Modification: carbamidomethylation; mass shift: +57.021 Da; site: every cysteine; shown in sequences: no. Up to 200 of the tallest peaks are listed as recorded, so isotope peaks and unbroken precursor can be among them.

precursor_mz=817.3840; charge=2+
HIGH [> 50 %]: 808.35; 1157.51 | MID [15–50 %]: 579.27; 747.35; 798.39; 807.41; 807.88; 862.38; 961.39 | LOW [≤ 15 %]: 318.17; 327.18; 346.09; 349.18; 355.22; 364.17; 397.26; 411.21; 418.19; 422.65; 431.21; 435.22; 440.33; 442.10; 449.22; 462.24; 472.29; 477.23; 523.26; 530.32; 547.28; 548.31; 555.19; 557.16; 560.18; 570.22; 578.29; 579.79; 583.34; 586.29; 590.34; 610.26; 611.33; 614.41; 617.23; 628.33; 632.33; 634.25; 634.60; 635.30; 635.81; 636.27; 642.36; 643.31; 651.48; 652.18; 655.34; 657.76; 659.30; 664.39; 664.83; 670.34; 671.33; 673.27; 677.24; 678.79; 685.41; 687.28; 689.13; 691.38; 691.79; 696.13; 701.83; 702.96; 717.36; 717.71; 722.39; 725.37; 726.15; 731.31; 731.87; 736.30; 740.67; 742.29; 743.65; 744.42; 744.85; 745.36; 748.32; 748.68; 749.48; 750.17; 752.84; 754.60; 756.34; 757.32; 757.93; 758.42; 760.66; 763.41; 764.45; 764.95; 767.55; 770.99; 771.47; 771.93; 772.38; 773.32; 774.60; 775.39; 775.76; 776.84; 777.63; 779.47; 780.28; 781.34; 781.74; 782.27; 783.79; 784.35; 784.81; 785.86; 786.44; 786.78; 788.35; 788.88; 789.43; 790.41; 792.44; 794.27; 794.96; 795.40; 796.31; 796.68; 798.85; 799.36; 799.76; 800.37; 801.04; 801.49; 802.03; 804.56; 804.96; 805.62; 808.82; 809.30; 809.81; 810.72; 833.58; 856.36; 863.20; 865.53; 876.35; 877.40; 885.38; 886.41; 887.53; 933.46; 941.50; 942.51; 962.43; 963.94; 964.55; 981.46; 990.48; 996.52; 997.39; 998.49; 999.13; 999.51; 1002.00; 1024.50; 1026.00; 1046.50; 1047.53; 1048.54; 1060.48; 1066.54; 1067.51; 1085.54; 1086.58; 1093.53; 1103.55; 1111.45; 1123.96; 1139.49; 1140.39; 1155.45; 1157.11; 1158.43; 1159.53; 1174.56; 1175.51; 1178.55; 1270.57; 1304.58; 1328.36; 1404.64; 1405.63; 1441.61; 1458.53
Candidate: EAYLPVVDHSTCSR
ID confidence: firm
Runners-up: none close
Modifications: only the fixed ones | Formula: C69H108N20O24S | Precursor error: -1.9 ppm | Share of listed intensity explained: 48%
Peaks accounted for:
346.09 → b3-H2O
364.17 → b3
449.22 → a4
477.23 → b4
523.26 → y4
579.27 → y10 2+
610.26 → y5
611.33 → y5 isotope
635.81 → y11 2+
655.34 → b6-H2O
673.27 → b6
717.36 → y12 2+
747.35 → y6
748.32 → y6 isotope
752.84 → y13 2+
772.38 → b7
808.35 → parent-H2O 2+
862.38 → y7
863.20 → y7 isotope
961.39 → y8
962.43 → y8 isotope
1024.50 → b9
1060.48 → y9
1139.49 → y10-H2O
1157.51 → y10
1158.43 → y10 isotope
1270.57 → y11

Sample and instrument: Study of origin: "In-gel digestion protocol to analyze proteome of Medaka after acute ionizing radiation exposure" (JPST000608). Peptides were produced with trypsin as the protease. MS2 resolution: low (0.5 m/z tolerance).